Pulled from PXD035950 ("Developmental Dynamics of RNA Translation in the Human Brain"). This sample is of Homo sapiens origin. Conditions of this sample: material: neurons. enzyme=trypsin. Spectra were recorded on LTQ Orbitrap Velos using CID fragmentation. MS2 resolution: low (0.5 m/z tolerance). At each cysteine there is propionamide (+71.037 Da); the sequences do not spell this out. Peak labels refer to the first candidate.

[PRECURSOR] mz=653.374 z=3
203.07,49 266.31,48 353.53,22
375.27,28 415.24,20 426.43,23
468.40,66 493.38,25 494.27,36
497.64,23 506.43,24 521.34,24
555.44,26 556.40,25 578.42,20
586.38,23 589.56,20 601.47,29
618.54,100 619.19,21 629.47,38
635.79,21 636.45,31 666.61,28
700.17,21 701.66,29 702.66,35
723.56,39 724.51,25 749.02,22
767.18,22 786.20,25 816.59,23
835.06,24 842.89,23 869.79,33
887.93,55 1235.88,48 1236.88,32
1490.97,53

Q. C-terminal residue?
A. Residue: serine (S).

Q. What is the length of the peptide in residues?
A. 20 residues in total.

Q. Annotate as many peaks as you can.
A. [(203.07, "y2"), (468.40, "y5"), (555.44, "y6"), (723.56, "y8"), (497.64, "y10++"), (767.18, "y15++"), (816.59, "y16++"), (887.93, "y18++"), (426.43, "b5"), (1235.88, "b12"), (618.54, "b12++"), (702.66, "b14++"), (1490.97, "b15"), (701.66, "y14-H2O++"), (869.79, "b18-H2O++"), (1236.88, "b12 13C")]

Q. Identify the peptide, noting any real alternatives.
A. ALAAVLLQALDRPASPPAPS (firm, 99%)

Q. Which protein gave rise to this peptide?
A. Neurosecretory protein VGF (VGF, O15240), residues 81 to 100.